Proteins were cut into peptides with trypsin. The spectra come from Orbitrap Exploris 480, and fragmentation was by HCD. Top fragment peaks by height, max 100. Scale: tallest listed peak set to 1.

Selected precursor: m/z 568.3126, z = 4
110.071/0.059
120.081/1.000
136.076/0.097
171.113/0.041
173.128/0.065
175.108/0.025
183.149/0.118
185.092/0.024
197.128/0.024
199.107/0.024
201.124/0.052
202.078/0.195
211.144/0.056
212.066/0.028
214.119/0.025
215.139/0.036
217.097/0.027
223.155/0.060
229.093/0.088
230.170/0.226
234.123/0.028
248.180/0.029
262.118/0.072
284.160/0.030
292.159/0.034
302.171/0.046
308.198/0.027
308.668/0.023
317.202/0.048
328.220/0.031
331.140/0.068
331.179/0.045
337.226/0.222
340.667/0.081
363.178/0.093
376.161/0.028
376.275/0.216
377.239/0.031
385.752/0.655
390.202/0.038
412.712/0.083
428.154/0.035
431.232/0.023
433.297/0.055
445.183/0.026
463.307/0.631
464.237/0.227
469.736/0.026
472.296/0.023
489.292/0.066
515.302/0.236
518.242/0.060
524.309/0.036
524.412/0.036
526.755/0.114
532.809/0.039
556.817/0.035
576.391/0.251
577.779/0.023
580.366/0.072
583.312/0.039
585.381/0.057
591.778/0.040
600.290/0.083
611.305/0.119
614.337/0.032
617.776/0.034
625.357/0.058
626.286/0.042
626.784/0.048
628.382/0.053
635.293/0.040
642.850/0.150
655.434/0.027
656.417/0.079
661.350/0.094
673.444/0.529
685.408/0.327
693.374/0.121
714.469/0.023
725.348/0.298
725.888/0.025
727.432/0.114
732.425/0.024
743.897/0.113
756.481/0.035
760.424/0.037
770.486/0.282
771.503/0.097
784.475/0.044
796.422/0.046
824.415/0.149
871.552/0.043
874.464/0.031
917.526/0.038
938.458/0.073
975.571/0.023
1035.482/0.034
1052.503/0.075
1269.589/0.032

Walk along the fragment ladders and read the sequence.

Precursor m/z 568.3126, charge 4+, neutral mass 2269.221 Da.

From the C-terminus, the y series, with water plus one proton (19.018) as its origin:
y1 376.275: +357.257 = K(+229.16)
y2 463.307: +87.032 = S
y3 576.391: +113.084 = L/I
y4 673.444: +97.053 = P
y6 871.552: +198.108 = a gap consistent with P + T
What remains between the final y ion and the whole peptide (MH+)? 1398.68 = a gap (residues unknown)

Reading from the N-terminal end, the b series starts at a proton (1.007):
b1 317.202: +316.195 = S with the terminal +229.16
b2 464.237: +147.035 = M(+15.99)
b3 611.305: +147.068 = F
b4 725.348: +114.043 = N
b5 824.415: +99.067 = V
b6 938.458: +114.043 = N
b7 1052.503: +114.045 = N

The complement of y 871.552 lies 347.18 from b 1052.503: a gap (residues unknown)

Reading, N- to C-terminus: (+229.16)-SM(+15.99)FNVNN<347.18><198.108>PLSK(+229.16) (unresolved stretches are given as masses). Leu and Ile weigh the same, so both are written L.

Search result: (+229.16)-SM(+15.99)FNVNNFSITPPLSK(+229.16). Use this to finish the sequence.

Gap 347.18 -> FSI (347.185)
Gap 198.108 -> TP (198.100)
The peptide's calculated mass is 2269.218 Da.

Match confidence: 99%
Annotation:
* 120.081 = immonium F
* 171.113 = internal TP-CO
* 173.128 = internal SI-CO
* 183.149 = internal PL-CO
* 197.128 = internal IT-H2O
* 199.107 = internal TP
* 201.124 = internal SI
* 211.144 = internal PL
* 214.119 = internal NV
* 215.139 = internal IT
* 223.155 = y2-H2O²⁺
* 229.093 = internal NN
* 230.170 = intact tag
* 234.123 = internal FN-CO
* 262.118 = internal FN
* 284.160 = internal SIT-H2O
* 302.171 = internal SIT
* 308.198 = internal PPL
* 317.202 = b1
* 328.220 = y4-H2O²⁺
* 337.226 = y4²⁺
* 376.161 = internal NNF
* 376.275 = y1
* 377.239 = y5-NH3²⁺
* 385.752 = y5²⁺
* 463.307 = y2
* 464.237 = b2
* 576.391 = y3
* 583.312 = a3
* 611.305 = b3
* 655.434 = y4-H2O
* 656.417 = y4-NH3
* 661.350 = b4-CH4SO
* 673.444 = y4
* 725.348 = b4
* 760.424 = b5-CH4SO
* 796.422 = a5
* 824.415 = b5
* 871.552 = y6
* 874.464 = b6-CH4SO
* 938.458 = b6
* 1035.482 = b7-NH3
* 1052.503 = b7